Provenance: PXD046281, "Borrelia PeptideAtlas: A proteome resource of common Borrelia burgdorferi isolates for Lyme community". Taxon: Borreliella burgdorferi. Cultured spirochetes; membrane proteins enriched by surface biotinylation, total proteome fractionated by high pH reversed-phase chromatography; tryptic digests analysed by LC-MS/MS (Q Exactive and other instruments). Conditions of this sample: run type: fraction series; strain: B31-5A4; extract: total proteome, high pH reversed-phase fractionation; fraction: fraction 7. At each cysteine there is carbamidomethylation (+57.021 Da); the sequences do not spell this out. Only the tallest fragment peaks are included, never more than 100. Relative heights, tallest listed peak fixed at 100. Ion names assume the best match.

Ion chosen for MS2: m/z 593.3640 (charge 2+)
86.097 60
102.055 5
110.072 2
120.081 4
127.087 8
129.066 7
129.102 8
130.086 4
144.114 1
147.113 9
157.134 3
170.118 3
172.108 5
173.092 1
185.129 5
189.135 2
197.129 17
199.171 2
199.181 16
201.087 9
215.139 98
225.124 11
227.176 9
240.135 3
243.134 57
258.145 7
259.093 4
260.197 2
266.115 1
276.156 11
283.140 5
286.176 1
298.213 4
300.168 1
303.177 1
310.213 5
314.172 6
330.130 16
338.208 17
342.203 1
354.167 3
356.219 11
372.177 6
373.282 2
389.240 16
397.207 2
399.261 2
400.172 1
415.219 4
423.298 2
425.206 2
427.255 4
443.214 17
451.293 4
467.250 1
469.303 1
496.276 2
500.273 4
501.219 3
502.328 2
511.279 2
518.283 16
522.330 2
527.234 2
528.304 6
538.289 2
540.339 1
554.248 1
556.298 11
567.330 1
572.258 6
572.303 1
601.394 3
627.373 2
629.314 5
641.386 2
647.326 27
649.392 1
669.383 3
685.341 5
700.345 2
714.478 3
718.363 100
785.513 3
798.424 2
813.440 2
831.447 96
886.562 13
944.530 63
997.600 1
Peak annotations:
- 147.11: y1 +K
- 276.16: y2 +E
- 389.24: y3 +I
- 502.33: y4 +L
- 243.13: b2 +(ac)-SL
- 356.22: b3 +L
- 528.30: b5 +TA
- 129.10: y1-18
- 130.09: y1-17
- 258.15: y2-18
- 225.12: b2-18
- 338.21: b3-18
- 102.06: a1
- 215.14: a2
- 286.18: int. LTA
- 399.26: int. LLTA
- 86.10: immonium L/I
What it could be:
  (ac)-SLLTARLIEK	99%
Modifications: acetylation on the N-terminus | Formula: C53H96N14O16 | Explained intensity: 36% | Bond coverage: 7 of 9 | Neutral mass: 1184.713 Da